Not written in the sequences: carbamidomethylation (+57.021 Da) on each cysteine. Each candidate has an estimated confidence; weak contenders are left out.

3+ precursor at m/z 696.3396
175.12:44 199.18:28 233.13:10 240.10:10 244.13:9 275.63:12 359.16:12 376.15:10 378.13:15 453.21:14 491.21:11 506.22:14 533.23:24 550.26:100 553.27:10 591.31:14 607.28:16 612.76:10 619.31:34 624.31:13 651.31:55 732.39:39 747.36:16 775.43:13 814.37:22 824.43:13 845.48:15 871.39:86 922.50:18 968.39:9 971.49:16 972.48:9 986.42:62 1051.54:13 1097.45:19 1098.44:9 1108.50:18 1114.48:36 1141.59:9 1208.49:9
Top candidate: GREDM[Oxidation]NQVAVFSLATNYR (90%)
PTMs: oxidation on M5
Elemental formula: C88H139N27O30S
Precursor error: +3.2 ppm
Intensity explained: 13%
From protein: Single-stranded DNA-binding protein (MEDL_68606, A0A8S3VKU0)
Observed mass: 2085.997 Da
What each peak is:
mz,ion
175.12,y1
553.27,y4
624.31,y5
824.43,y7
971.49,y8
1141.59,y10
607.28,y5-17

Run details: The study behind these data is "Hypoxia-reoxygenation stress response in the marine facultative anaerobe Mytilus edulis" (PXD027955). Organism: Mytilus edulis. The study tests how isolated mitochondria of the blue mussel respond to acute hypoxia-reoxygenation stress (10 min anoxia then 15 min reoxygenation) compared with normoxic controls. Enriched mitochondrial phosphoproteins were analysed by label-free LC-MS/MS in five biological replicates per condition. Conditions of this sample: material: digestive gland mitochondria; extract: phosphoprotein enrichment; treatment: hypoxia-reoxygenation (10 min anoxia, 15 min reoxygenation). Enzymatic digestion was performed using trypsin. Measurements were performed with Q Exactive as the instrument.